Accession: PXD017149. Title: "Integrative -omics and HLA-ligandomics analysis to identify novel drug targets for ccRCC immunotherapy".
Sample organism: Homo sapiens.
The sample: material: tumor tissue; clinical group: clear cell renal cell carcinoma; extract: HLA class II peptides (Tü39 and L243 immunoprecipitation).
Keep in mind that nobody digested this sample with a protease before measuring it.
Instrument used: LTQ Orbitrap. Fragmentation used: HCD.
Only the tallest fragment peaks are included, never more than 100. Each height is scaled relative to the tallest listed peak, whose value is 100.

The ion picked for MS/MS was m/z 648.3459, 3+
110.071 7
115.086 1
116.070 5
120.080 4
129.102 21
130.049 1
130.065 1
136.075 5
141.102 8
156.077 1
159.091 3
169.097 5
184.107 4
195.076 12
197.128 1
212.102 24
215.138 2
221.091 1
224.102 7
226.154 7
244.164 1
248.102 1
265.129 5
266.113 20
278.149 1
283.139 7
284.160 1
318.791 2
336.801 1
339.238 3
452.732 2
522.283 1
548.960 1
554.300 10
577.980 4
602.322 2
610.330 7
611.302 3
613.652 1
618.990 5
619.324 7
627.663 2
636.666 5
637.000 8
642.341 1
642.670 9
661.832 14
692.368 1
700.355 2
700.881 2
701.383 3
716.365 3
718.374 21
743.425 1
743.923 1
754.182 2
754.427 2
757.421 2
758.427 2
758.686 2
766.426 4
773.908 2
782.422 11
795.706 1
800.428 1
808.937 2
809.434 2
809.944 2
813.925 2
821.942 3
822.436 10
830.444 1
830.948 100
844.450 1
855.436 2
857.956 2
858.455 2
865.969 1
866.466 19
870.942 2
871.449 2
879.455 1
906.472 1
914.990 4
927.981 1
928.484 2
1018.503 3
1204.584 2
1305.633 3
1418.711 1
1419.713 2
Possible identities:
  NPAPKITWYRNGQRLE (confidence 99%)
Modifications: none | Intensity explained: 72% | From protein: Basal cell adhesion molecule (BCAM, P50895) | Species: Homo sapiens | Order not shown by the fragments: W8-R10, G12-E16
Annotated peaks:
y13^2+: 830.948
b2: 212.102
y11^2+: 718.374
b3-NH3: 266.113
y14^2+: 866.466
y10^2+: 661.832
b2-NH3: 195.076
y12^2+: 782.422
y13^3+: 554.300
y13-NH3^2+: 822.436
precursor-NH3^3+: 642.670
int PA-CO: 141.102
b3: 283.139
int PK: 226.154
y15^3+: 610.330
immonium Y: 136.075
int PA: 169.097
b3-H2O: 265.129
a2: 184.107
y15^2+: 914.990
y14^3+: 577.980
int PKI: 339.238
y8-NH3: 1018.503
y13-H2O^2+: 821.942
y10-NH3: 1305.633
y6: 716.365
immonium W: 159.091
y9^2+: 611.302
y12-NH3^2+: 773.908
y14-NH3^2+ isotope: 858.455
y14-NH3^2+: 857.956
y7-NH3: 855.436
y5: 602.322
y9-NH3: 1204.584
int IT: 215.138
y11-NH3 isotope: 1419.713
precursor-H2O^3+: 642.341
int IT-H2O: 197.128
y11-NH3: 1418.711
y15-NH3^2+: 906.472
y1-H2O: 130.049